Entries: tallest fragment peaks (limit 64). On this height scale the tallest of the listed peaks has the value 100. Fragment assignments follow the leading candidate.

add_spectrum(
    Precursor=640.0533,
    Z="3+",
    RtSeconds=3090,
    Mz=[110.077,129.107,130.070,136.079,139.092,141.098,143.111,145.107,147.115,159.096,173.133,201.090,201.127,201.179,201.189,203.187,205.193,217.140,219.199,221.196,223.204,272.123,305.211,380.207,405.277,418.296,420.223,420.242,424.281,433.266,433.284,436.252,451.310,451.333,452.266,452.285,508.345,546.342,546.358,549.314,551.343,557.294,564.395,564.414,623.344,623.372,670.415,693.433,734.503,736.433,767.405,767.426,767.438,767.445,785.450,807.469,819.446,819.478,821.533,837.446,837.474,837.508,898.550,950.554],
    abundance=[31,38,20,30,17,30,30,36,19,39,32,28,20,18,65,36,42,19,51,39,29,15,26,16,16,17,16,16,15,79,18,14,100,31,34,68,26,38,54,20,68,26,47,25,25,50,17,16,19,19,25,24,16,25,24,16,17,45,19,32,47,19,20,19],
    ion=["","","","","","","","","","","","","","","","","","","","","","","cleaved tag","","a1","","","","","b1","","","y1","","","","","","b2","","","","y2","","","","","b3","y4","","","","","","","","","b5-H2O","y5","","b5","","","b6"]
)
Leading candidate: (itraq8)-QLFGSLFSGIIK(itraq8) 0.99
Matched intensity: 25%; Bond coverage: 9 of 11; From protein: DNA-dependent protein kinase catalytic subunit (PRKDC, A0ABI7XI95); Measured neutral mass: 1917.138 Da; Order taken from the database: G4-S5, G9-I10

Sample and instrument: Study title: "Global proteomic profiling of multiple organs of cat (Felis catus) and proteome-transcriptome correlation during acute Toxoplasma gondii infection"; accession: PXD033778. Organism(s): Felis catus. Sample details: time: 7 days post-infection. Digestion enzyme: trypsin. Which instrument? TripleTOF 5600.